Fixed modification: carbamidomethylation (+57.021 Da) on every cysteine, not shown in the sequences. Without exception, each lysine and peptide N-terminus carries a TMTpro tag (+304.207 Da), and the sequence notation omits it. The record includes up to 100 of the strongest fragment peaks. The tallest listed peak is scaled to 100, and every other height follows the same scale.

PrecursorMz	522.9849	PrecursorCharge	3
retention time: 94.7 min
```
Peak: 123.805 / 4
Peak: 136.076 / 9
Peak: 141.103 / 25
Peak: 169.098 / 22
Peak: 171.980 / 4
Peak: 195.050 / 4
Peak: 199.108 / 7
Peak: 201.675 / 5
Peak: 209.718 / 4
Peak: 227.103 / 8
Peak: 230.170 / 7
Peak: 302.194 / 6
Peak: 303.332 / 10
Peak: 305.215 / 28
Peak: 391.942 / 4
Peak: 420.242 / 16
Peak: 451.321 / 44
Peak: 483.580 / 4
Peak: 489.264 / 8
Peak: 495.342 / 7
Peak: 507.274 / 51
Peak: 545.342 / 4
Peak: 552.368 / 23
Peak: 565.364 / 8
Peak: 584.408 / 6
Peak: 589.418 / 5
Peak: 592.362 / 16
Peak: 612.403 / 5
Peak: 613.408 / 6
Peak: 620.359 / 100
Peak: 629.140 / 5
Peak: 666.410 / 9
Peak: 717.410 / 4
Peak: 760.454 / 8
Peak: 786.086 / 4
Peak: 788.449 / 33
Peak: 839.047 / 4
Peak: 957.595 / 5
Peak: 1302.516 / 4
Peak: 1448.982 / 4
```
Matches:
* DSLPALNTK | 99%
Formula: C57[13C]14H121N13[15N]4O21 | Precursor error: +3.5 ppm | Backbone bonds with an ion: 8 of 8 | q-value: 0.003 | Measured neutral mass: 1565.933 Da | Order not shown by the fragments: none
Ions assigned: 141.103 = internal-PA-CO, 169.098 = internal-PA, 305.215 = cleaved tag, 420.242 = b1, 451.321 = y1, 489.264 = b2-H2O, 507.274 = b2, 552.368 = y2, 592.362 = a3, 620.359 = b3, 666.410 = y3, 717.410 = b4, 760.454 = a5, 788.449 = b5

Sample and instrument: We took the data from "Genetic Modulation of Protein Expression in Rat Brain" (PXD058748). The sample originates from Rattus norvegicus. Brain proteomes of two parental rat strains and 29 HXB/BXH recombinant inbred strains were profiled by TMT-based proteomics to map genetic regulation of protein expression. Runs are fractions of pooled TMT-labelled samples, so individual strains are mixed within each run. The sample: material: whole brain. The peptides come from proteins digested with trypsin. Recorded with HCD fragmentation (instrument: Orbitrap Fusion).